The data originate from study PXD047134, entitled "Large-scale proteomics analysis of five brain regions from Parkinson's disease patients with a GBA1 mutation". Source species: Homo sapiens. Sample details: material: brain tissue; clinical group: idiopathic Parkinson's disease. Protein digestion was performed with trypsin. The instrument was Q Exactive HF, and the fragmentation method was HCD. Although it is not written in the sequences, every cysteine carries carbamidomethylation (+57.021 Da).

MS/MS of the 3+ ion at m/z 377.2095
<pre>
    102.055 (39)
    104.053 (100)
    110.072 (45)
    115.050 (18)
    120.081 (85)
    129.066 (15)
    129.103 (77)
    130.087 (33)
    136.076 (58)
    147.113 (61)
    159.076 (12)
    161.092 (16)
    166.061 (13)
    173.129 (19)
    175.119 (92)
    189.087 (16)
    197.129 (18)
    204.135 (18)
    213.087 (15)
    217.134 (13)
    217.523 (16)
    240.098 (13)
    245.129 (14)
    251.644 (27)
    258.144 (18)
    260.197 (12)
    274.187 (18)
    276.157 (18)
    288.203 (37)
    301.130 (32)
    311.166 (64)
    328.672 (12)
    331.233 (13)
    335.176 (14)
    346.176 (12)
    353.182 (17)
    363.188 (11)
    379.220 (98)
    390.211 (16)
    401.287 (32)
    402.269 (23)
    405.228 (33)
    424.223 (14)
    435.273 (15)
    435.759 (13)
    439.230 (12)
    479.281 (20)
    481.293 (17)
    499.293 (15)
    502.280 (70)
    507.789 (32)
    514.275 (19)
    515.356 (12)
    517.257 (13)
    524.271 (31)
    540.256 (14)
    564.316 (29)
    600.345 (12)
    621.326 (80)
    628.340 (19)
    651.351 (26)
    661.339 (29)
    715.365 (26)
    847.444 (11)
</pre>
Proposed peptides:
1. QRLTEPMVR: very high
Molecular formula: C47H84N16O14S
Monoisotopic mass: 1128.6074 Da
Precursor mass error: -0.6 ppm
Matched intensity: 24%
Bond coverage: 5 of 8
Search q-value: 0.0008
Protein: NADH-ubiquinone oxidoreductase 75 kDa subunit, mitochondrial (NDUFS1, P28331)
Location: 300-308
Observed mass: 1128.607 Da
Residues the ladder does not order: Q1-T4
Fragment assignments:
<pre>
    102.055 (39) imm. E
    104.053 (100) imm. M
    110.072 (45) unassigned
    115.050 (18) unassigned
    120.081 (85) unassigned
    129.066 (15) unassigned
    129.103 (77) unassigned
    130.087 (33) unassigned
    136.076 (58) unassigned
    147.113 (61) unassigned
    159.076 (12) unassigned
    161.092 (16) unassigned
    166.061 (13) unassigned
    173.129 (19) unassigned
    175.119 (92) y1
    189.087 (16) unassigned
    197.129 (18) unassigned
    204.135 (18) unassigned
    213.087 (15) unassigned
    217.134 (13) unassigned
    217.523 (16) unassigned
    240.098 (13) unassigned
    245.129 (14) unassigned
    251.644 (27) y4^2
    258.144 (18) unassigned
    260.197 (12) unassigned
    274.187 (18) y2
    276.157 (18) unassigned
    288.203 (37) unassigned
    301.130 (32) unassigned
    311.166 (64) unassigned
    328.672 (12) unassigned
    331.233 (13) unassigned
    335.176 (14) unassigned
    346.176 (12) unassigned
    353.182 (17) unassigned
    363.188 (11) unassigned
    379.220 (98) unassigned
    390.211 (16) unassigned
    401.287 (32) unassigned
    402.269 (23) unassigned
    405.228 (33) y3
    424.223 (14) unassigned
    435.273 (15) unassigned
    435.759 (13) unassigned
    439.230 (12) unassigned
    479.281 (20) unassigned
    481.293 (17) b4-18
    499.293 (15) b4
    502.280 (70) y4
    507.789 (32) unassigned
    514.275 (19) unassigned
    515.356 (12) unassigned
    517.257 (13) unassigned
    524.271 (31) unassigned
    540.256 (14) unassigned
    564.316 (29) unassigned
    600.345 (12) a5
    621.326 (80) unassigned
    628.340 (19) b5
    651.351 (26) unassigned
    661.339 (29) unassigned
    715.365 (26) unassigned
    847.444 (11) unassigned
</pre>